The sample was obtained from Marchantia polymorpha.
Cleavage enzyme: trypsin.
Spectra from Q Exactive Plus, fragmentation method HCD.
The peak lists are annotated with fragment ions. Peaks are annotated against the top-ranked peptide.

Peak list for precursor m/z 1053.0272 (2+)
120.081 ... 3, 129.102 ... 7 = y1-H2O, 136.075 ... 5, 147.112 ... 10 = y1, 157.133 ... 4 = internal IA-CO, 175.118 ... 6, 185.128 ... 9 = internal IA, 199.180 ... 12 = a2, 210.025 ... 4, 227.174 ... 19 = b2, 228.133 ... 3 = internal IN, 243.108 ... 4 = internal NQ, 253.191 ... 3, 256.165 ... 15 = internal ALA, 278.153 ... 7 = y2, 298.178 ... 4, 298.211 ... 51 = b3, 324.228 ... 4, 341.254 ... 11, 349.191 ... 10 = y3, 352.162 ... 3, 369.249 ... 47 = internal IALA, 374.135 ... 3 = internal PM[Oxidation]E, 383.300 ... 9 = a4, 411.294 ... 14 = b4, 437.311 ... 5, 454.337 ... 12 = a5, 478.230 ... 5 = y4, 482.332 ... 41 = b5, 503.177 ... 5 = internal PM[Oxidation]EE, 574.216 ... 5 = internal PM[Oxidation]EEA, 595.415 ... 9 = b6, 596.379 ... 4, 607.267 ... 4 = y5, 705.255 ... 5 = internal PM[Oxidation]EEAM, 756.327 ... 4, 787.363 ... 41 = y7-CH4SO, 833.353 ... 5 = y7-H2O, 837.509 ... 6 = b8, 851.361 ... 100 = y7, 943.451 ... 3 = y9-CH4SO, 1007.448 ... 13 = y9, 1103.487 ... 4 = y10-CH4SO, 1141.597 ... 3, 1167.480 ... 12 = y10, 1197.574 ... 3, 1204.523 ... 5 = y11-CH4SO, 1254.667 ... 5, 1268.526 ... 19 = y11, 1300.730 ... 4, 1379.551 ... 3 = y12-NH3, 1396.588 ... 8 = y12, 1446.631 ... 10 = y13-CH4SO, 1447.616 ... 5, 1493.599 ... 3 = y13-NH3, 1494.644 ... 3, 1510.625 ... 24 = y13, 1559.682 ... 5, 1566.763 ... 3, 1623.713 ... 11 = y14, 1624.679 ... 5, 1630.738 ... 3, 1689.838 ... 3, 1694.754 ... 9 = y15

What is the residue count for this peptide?
Residue count: 19.

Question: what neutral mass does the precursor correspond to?
It comes to 2104.040 Da, via (m/z − 1.00728) × 2.

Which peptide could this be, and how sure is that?
LIALAINQTC[Carbamidomethyl]GVPM[Oxidation]EEAMK
Estimated probability: 0.99
Not ruled out: -

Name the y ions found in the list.
y1, y2, y3, y4, y5, y7, y9, y10, y11, y12, y13, y14 and y15.

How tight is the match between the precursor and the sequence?
Taking 1053.0256 as the calculated m/z, the error equals +1.5 ppm.

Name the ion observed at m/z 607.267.
m/z 607.267 corresponds to y5, i.e. the last 5 residues (EEAMK), charge 1+.